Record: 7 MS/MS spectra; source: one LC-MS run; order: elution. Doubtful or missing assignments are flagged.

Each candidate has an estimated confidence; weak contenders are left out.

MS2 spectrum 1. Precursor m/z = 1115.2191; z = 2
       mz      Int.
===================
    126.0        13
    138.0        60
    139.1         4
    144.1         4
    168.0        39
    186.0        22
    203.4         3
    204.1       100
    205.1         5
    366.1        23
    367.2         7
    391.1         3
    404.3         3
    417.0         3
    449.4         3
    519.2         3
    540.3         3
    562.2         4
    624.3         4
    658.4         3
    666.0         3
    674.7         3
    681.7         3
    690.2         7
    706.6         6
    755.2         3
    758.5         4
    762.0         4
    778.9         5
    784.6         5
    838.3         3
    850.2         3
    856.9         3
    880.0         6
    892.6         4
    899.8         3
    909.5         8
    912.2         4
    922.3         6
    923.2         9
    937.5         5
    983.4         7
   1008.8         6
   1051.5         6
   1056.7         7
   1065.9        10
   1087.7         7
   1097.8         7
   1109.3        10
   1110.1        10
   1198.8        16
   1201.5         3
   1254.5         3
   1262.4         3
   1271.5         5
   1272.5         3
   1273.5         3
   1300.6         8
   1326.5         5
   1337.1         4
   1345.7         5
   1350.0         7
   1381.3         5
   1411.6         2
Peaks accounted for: nothing assigned
Candidate: unknown

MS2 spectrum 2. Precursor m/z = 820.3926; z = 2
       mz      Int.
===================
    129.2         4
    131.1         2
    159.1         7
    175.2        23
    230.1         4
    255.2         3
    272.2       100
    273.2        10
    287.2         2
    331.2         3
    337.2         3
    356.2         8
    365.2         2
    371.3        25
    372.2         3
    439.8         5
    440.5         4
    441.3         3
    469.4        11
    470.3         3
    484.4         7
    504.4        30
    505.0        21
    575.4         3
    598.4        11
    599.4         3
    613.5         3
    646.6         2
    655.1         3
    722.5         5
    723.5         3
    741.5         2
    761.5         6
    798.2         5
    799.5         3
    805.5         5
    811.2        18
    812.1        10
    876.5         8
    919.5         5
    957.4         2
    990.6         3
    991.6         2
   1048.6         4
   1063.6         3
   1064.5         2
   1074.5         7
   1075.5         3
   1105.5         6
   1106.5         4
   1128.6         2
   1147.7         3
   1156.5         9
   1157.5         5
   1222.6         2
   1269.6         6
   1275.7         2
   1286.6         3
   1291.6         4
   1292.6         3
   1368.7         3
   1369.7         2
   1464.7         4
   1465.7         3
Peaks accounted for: nothing assigned
Candidate: not identified

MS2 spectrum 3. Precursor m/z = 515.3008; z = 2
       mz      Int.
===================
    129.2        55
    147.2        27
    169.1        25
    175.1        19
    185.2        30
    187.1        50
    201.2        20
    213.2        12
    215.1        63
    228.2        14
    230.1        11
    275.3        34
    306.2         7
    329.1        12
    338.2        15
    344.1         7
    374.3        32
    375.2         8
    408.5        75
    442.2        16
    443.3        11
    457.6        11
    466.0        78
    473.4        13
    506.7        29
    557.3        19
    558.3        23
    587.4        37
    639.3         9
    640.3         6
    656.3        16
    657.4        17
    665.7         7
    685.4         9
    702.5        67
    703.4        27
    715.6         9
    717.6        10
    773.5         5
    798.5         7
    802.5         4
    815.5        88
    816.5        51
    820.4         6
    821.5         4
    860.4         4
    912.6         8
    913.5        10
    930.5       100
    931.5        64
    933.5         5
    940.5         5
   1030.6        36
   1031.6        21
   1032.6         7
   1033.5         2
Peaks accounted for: [(147.2, "y1"), (275.3, "y2"), (702.5, "y6"), (815.5, "y7"), (408.5, "y7^2+"), (930.5, "y8"), (466.0, "y8^2+"), (215.1, "b2"), (129.2, "y1-H2O"), (685.4, "y6-NH3"), (798.5, "y7-NH3"), (912.6, "y8-H2O"), (913.5, "y8-NH3"), (187.1, "a2"), (703.4, "y6 13C"), (816.5, "y7 13C"), (931.5, "y8 13C")]
Candidate: VDLSPKDKK
Chance of being right: 0.90
Precursor mass error: +0.4 ppm; Bonds covered: 5 of 8; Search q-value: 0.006

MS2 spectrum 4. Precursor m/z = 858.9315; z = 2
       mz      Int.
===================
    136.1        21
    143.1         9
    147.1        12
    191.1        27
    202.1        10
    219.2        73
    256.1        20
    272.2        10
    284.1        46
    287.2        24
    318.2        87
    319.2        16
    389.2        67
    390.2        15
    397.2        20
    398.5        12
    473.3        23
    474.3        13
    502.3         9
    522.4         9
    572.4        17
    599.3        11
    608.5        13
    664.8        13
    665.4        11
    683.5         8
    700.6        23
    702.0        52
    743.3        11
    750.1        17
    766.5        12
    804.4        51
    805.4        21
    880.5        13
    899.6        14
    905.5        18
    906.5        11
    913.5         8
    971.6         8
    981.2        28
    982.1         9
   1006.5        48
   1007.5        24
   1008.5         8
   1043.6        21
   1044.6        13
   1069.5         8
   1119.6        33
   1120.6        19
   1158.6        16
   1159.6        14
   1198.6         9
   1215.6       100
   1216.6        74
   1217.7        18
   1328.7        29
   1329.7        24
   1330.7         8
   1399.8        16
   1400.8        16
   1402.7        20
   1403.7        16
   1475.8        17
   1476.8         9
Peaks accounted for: [(147.1, "y1"), (804.4, "y8"), (905.5, "y9"), (1006.5, "y10"), (1119.6, "y11"), (1402.7, "y13"), (702.0, "y13^2+"), (202.1, "b3"), (913.5, "b9"), (287.2, "a4"), (683.5, "a7"), (805.4, "y8 13C"), (906.5, "y9 13C"), (1007.5, "y10 13C"), (1120.6, "y11 13C"), (1403.7, "y13 13C")]
Candidate: SGGIPWITTPSSSNGQK
Chance of being right: 0.90
Precursor mass error: +0.3 ppm; Bonds covered: 7 of 16; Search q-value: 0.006

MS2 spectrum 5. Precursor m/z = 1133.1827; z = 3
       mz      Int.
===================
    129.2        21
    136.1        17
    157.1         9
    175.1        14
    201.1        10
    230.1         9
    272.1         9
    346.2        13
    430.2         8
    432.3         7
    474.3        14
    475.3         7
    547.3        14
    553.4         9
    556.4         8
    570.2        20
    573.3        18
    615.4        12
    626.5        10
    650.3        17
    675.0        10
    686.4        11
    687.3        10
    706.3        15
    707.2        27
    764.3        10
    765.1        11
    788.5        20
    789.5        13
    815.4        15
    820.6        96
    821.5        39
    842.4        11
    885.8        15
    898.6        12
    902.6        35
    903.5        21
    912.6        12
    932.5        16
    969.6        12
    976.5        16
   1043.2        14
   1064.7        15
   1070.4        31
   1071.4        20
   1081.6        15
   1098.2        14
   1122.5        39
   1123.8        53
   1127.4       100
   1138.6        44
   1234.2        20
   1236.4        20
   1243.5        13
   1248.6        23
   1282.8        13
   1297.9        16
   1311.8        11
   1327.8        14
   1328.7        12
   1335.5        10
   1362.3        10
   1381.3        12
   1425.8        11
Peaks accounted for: nothing assigned
Candidate: unknown

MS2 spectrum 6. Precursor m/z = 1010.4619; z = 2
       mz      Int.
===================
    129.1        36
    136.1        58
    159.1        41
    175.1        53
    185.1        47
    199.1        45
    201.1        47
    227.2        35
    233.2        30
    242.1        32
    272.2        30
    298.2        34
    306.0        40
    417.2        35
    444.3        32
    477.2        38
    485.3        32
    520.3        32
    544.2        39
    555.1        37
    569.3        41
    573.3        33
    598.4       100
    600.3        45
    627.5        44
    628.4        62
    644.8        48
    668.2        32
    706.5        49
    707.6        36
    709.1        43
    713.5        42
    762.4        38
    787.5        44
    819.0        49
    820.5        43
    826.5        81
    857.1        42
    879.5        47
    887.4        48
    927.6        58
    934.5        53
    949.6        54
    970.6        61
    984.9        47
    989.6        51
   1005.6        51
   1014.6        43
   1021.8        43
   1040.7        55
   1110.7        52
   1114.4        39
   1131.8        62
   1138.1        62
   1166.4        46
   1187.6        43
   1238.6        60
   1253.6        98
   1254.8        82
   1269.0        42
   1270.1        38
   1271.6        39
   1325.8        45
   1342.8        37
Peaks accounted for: nothing assigned
Candidate: unknown

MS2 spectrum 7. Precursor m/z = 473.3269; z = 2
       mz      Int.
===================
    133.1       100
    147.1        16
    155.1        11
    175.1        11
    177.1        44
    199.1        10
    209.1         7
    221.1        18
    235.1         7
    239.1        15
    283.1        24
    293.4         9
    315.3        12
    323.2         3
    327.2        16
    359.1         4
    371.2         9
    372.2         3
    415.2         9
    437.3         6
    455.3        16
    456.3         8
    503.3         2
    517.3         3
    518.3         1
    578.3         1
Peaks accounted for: nothing assigned
Candidate: unassigned

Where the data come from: The sample was sourced from Mus musculus. Experimental condition: strain: TX1072 female embryonic stem cell line or derived clone; material: embryonic stem cell nuclear extract; extract: anti-FLAG immunoprecipitation, on-bead digest. The protease used was trypsin. Instrument used: Orbitrap Fusion. Fragmentation used: HCD. MS2 resolution: low (0.5 m/z tolerance).